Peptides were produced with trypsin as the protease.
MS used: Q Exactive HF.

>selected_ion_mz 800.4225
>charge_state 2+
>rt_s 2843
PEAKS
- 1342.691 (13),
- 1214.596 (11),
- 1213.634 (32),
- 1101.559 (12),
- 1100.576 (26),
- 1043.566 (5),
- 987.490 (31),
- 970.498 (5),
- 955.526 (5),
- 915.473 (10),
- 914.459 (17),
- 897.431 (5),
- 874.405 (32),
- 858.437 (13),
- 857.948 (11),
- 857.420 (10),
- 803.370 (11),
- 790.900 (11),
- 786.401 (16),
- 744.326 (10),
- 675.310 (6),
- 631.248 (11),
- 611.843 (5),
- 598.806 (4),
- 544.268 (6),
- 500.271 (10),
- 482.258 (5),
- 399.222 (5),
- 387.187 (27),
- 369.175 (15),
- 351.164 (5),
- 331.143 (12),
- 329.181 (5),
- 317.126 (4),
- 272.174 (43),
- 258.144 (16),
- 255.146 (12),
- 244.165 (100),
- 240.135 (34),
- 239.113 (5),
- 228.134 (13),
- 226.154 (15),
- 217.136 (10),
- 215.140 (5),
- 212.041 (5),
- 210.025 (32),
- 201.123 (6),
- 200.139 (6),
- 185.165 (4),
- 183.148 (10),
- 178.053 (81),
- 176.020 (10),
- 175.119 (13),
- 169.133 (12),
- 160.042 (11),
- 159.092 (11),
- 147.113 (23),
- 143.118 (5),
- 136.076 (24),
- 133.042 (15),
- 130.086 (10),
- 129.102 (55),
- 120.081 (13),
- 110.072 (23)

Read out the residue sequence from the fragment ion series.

Converting the precursor at m/z 800.4225 (2+) to neutral mass gives 1598.830 Da.

The y ladder begins at 19.018 (water plus a proton) and is read from the C-terminus:
y1 147.113: +128.095 = K
y2 244.165: +97.052 = P
y? 544.268: +300.103 = a gap that fits H + Y, or N + W (order open)
y? 675.310: +131.042 = M
y? 803.370: +128.060 = Q
y? 874.405: +71.035 = A
y? 987.490: +113.085 = L/I
y? 1100.576: +113.086 = L/I
y? 1342.691: +242.115 = a gap that fits E + L/I, or N + Q (order open)
Delta (MH+ - last y): 257.15 = a gap that fits E + K, or R + T (order open)

Take a proton (1.007) as the start and read the b series from the N-terminus:
b2 258.144: +257.137 = a gap that fits E + K, or R + T (order open)
b3 387.187: +129.043 = E
b4 500.271: +113.084 = L/I

So far the sequence reads [257.137 Da]ELLLAQM[300.103 Da]PK, with masses in place of the unread parts. Read L as L or I.

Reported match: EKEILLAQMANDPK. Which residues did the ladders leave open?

The gap of 257.137 is EK, calculated 257.138.
The gap of 300.103 is AND, calculated 300.107.
Peptide mass: 1598.834 Da (calculated).

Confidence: almost certain
Peak labels:
- 129.10: y_1-H2O+
- 130.09: y_1-NH3+
- 147.11: y_1+
- 226.15: y_2-H2O+
- 240.14: b_2-H2O+
- 244.17: y_2+
- 258.14: b_2+
- 317.13: internal MAN
- 331.14: internal AQM
- 369.18: b_3-H2O+
- 387.19: b_3+
- 482.26: b_4-H2O+
- 500.27: b_4+
- 544.27: y_5+
- 675.31: y_6+
- 803.37: y_7+
- 874.41: y_8+
- 987.49: y_9+
- 1100.58: y_10+
- 1342.69: y_12+